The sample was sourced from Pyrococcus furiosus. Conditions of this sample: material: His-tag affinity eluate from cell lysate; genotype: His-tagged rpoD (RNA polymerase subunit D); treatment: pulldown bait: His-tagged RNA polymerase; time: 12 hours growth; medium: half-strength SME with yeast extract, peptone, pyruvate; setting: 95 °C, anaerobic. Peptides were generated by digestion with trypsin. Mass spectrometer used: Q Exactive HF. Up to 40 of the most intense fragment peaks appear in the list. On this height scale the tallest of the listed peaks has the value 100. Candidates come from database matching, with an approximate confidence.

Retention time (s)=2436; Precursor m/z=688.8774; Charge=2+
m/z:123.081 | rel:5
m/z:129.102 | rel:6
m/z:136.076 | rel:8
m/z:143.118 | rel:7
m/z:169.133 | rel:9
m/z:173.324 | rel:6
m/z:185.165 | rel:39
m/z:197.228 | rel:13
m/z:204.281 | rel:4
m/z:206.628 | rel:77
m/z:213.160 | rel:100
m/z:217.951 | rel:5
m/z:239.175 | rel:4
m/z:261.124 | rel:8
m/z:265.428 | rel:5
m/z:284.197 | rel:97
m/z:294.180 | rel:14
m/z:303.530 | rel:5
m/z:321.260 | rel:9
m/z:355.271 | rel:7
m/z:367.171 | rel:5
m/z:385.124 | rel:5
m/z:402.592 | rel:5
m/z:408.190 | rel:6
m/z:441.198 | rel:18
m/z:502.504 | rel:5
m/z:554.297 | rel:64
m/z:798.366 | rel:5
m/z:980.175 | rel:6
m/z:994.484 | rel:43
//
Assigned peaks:
| m/z | ion |
|---|---|
| 213.160 | b2 |
| 284.197 | b3 |
| 554.297 | y4 |
| 994.484 | y8 |
| 185.165 | a2 |
| 441.198 | int PVED |
| 294.180 | y2 |
| 261.124 | int PY |
| 136.076 | imm. Y |
| 129.102 | y1-18 |
| 408.190 | int PYF |
| 798.366 | y6 |
Assignment: VLAVPVEDPYFK
ID confidence: 99%
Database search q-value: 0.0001 | Protein match: Inorganic pyrophosphatase (ppa, Q8U438) | Residues: 106-117